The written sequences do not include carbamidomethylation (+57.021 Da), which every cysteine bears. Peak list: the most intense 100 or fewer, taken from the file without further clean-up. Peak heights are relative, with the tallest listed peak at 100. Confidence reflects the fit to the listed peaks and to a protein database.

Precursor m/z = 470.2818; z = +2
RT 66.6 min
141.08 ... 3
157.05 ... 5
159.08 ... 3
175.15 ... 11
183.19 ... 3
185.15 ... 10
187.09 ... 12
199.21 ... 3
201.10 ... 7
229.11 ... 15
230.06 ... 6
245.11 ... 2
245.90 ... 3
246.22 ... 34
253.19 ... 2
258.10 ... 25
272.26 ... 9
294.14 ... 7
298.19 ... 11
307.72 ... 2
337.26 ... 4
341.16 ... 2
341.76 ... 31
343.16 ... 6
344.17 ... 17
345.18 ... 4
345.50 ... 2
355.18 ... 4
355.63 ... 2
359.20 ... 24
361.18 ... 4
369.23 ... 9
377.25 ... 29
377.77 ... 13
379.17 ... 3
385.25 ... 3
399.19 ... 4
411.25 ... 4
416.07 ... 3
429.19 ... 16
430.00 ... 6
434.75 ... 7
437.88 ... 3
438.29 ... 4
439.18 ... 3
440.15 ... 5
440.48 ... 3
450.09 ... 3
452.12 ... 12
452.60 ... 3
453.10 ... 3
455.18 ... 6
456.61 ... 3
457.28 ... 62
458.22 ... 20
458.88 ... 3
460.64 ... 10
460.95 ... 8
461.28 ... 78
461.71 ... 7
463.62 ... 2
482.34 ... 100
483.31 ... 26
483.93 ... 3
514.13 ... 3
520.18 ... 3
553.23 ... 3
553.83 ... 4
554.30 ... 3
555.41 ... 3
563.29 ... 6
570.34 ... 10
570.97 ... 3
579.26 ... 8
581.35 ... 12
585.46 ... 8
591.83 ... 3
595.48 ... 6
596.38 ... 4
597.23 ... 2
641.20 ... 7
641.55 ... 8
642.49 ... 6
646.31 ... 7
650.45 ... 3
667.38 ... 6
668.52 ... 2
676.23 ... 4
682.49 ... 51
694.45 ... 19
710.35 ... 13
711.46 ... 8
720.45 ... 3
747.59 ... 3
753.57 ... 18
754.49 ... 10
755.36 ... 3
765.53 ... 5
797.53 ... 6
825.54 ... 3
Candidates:
- AAEPLVLAR	firm
Error: -6.2 ppm | Matched intensity: 35% | Backbone bonds with an ion: 7 of 8 | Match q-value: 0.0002 | Taxon: Prymnesium parvum | Neutral mass: 938.549 Da | Order not shown by the fragments: none
Fragment assignments: y1 at 175.15, y2 at 246.22, y3 at 359.20, y7 at 797.53, b3 at 272.26, b4 at 369.23, b5 at 482.34, b6 at 581.35, b7 at 694.45, b8 at 765.53, y2-NH3 at 229.11, parent-H2O++ at 461.28, b5 M+1 at 483.31

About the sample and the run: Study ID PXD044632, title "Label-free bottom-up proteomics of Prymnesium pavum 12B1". This sample is of Prymnesium parvum origin. The digest was prepared with trypsin. Acquisition details: instrument Orbitrap Fusion, fragmentation CID. Fragment m/z values are accurate only to about 0.5.